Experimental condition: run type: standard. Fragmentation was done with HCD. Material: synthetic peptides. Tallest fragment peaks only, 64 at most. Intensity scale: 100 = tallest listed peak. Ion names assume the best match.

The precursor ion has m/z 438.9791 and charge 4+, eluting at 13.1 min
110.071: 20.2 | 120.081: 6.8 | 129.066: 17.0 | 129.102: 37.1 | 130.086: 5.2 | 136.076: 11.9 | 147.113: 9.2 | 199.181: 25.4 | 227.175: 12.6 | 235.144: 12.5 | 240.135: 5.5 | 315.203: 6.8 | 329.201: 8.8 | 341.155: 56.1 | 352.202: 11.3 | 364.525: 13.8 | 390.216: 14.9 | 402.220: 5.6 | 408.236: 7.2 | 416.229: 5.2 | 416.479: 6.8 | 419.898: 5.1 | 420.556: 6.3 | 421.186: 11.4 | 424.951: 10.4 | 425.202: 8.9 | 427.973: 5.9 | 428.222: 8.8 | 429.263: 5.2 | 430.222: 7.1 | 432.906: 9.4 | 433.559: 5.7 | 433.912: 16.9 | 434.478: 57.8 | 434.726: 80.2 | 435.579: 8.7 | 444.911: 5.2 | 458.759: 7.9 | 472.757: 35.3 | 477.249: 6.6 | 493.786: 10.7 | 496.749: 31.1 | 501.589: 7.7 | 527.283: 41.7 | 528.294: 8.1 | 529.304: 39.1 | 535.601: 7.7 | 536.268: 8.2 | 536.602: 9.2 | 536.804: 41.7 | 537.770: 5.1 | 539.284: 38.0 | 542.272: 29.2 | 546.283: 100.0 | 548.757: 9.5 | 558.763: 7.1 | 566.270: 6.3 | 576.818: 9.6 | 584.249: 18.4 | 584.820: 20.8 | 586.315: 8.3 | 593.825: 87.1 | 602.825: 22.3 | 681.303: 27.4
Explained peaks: 110.071 (imm(H)) | 129.102 (y1-18) | 130.086 (y1-17) | 136.076 (imm(Y)) | 147.113 (y1) | 329.201 (b5^2) | 341.155 (y5^2) | 408.236 (b7^2) | 421.186 (y3) | 434.478 (prec-18^4) | 434.726 (prec-17^4) | 444.911 (b11^3) | 472.757 (b8^2) | 501.589 (y12^3) | 528.294 (b9-17^2) | 536.268 (b13^3) | 536.602 (b13^3 M+1) | 536.804 (b9^2) | 539.284 (y13^3) | 548.757 (y9^2) | 576.818 (b10-17^2) | 584.249 (y4) | 681.303 (y5)
Likeliest peptide: HLRIHTGEKPYNC[+57.0215]K
Est. probability: 99%
Alternative assignments: nothing close
Mods: carbamidomethylation on C13
Molecular formula: C76H121N25O21S
Calculated mass: 1751.8890 Da
Error: -0.9 ppm
Matched intensity: 44%
Measured neutral mass: 1751.887 Da
Residues whose order the peaks leave open: R3-H5, T6-G7, N12-C13